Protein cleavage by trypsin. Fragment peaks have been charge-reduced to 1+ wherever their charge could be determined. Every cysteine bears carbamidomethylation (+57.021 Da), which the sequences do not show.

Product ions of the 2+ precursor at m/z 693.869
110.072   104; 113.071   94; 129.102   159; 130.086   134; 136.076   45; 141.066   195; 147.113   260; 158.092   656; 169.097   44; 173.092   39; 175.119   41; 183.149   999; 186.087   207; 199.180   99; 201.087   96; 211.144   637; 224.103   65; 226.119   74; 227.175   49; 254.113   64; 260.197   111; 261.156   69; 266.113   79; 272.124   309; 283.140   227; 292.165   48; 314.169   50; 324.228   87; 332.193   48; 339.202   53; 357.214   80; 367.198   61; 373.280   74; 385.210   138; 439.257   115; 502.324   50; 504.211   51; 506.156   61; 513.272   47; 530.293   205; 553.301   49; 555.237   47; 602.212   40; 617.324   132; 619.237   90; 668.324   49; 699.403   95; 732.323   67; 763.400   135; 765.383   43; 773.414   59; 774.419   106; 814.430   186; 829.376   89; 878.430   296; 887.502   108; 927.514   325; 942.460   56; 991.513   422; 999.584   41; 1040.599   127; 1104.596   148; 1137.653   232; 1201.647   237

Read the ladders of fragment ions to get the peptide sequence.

The 2+ precursor ion, m/z 693.869, has neutral mass 1385.723 Da.

y fragments, read from the C-terminus, starting with one water and one proton (19.018):
y1 147.113: +128.095 = K
y2 260.197: +113.084 = L/I
y3 373.280: +113.083 = L/I
y4 502.324: +129.044 = E
y6 763.400: +261.076 = possibly C(+57.02) + T, or M(+15.99) + N (order not shown)
y7 878.430: +115.030 = D
y8 991.513: +113.083 = L/I
y9 1104.596: +113.083 = L/I
y10 1201.647: +97.051 = P
End of the y ladder to MH+: 185.08 = possibly A + N, or G + Q (order not shown)

b ladder (N-terminus first), start = proton (1.007):
b2 186.087: +185.080 = possibly A + N, or G + Q (order not shown)
b3 283.140: +97.053 = P

Combined: <185.080>PLLD<261.076>ELLK. These steps give only the mass of each gap. Read L as L or I.

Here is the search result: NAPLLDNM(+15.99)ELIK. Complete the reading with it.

185.080 Da is NA, whose residues add up to 185.080.
261.076 Da is NM(+15.99), whose residues add up to 261.078.
Its calculated mass is 1385.722 Da, and the precursor gives 1385.723.

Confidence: 99%
Fragment ions:
- y_1-H2O, 129.102
- y_1-NH3, 130.086
- y_1, 147.113
- a_2, 158.092
- b_2, 186.087
- y_2, 260.197
- b_3-NH3, 266.113
- b_3, 283.140
- int PLL, 324.228
- y_3, 373.280
- int PLLD, 439.257
- y_4, 502.324
- int NM(+15.99)EL, 504.211
- int DNM(+15.99)E, 506.156
- int PLLDN, 553.301
- y_6-CH4SO, 699.403
- y_6, 763.400
- y_7-CH4SO, 814.430
- y_7, 878.430
- y_8-CH4SO, 927.514
- y_8, 991.513
- y_9-CH4SO, 1040.599
- y_9, 1104.596
- y_10-CH4SO, 1137.653
- y_10, 1201.647